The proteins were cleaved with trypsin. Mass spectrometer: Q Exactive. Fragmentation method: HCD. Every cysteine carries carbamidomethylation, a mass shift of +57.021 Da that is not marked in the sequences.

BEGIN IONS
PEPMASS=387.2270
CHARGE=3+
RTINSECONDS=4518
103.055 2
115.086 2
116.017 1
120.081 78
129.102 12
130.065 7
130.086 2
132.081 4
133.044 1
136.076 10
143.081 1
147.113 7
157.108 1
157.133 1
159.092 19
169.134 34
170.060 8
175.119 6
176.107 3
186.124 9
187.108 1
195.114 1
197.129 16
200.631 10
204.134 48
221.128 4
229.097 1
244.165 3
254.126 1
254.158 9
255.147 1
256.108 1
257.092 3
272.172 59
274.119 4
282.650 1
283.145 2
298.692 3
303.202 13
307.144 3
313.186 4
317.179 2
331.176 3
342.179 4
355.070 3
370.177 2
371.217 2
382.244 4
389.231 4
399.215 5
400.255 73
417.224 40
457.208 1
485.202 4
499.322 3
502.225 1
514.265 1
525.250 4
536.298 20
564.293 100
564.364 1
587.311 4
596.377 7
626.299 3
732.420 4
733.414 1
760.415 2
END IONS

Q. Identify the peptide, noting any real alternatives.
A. RPYFPVPVGK 99%

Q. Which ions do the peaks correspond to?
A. b4 (564.29), imm F (120.08), y4 (400.26), y2 (204.13), b3 (417.22), internal PV-CO (169.13), a4 (536.30), internal PV (197.13), y3 (303.20), y1-H2O (129.10), y4(2+) (200.63), imm Y (136.08), b2 (254.16), y2-H2O (186.12), y6 (596.38), y1 (147.11), b3-H2O (399.22), y4-H2O (382.24), a3 (389.23), a6 (732.42), b5(2+) (331.18), y5 (499.32), y6(2+) (298.69), y1-NH3 (130.09), b6 (760.42), y2-NH3 (187.11), b4(2+) (282.65)

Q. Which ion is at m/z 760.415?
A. m/z 760.415 = b6; the first 6 residues (RPYFPV), charge 1+.